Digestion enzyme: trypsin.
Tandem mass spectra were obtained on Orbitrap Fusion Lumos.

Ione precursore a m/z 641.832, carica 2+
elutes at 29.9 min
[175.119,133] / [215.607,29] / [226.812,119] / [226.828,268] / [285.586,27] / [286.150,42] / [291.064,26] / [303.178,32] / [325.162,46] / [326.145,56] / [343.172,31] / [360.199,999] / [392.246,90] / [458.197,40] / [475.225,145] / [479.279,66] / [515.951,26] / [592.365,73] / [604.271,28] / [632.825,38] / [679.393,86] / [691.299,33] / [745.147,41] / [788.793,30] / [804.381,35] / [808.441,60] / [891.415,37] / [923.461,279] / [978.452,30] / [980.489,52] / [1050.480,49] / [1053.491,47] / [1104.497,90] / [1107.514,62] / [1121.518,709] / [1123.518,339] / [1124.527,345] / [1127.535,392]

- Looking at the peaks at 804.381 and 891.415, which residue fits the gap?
  The observed gap, 87.034, agrees with the residue mass of serine (S), 87.032.

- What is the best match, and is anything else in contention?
  [TMTpro]-SSLSEDGQR (0.99)

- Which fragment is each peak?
  360.199 y3
923.461 b6
475.225 y4
175.119 y1
392.246 b1
679.393 b4
592.365 b3
479.279 b2
808.441 b5
980.489 b7
286.150 y2-NH3
458.197 y4-NH3
632.825 precursor-H2O++
891.415 y8
804.381 y7
691.299 y6
303.178 y2
343.172 y3-NH3
604.271 y5

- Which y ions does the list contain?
  y1, y2, y3, y4, y5, y6, y7 and y8.

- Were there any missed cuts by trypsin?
  None present.